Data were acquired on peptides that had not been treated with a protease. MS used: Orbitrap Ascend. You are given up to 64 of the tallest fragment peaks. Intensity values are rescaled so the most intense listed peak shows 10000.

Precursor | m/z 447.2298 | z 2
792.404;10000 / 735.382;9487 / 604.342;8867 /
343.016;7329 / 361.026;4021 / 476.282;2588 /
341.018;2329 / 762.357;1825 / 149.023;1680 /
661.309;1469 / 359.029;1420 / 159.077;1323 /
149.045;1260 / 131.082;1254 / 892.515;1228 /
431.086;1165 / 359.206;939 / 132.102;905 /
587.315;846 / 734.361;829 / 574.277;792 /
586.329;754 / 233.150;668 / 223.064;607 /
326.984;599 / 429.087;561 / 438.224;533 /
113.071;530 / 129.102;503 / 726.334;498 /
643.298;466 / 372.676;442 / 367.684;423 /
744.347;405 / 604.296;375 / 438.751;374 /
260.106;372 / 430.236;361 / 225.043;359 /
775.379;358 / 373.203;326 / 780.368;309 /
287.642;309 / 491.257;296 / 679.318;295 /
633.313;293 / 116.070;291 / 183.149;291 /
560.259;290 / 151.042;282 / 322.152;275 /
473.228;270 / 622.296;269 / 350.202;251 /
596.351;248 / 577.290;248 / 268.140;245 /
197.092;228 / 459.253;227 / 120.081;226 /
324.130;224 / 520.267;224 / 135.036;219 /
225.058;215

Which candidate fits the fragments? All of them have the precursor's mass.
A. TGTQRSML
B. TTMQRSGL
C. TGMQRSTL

Answer: C (TGMQRSTL). Matched b and y ion counts: 5 for A, 3 for B and 11 for C.

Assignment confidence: almost certain
Explained peaks: 132.102 y1, 233.150 y2, 476.282 y4, 604.342 y5, 735.382 y6, 792.404 y7, 159.077 b2, 574.277 b5, 287.642 b5++, 661.309 b6, 762.357 b7, 459.253 y4-NH3, 586.329 y5-H2O, 587.315 y5-NH3, 775.379 y7-NH3, 643.298 b6-H2O, 322.152 b6-H2O++, 744.347 b7-H2O, 372.676 b7-H2O++, 131.082 a2, 633.313 a6, 734.361 a7, 438.224 prec-H2O++, 260.106 internal MQ, 473.228 internal GMQR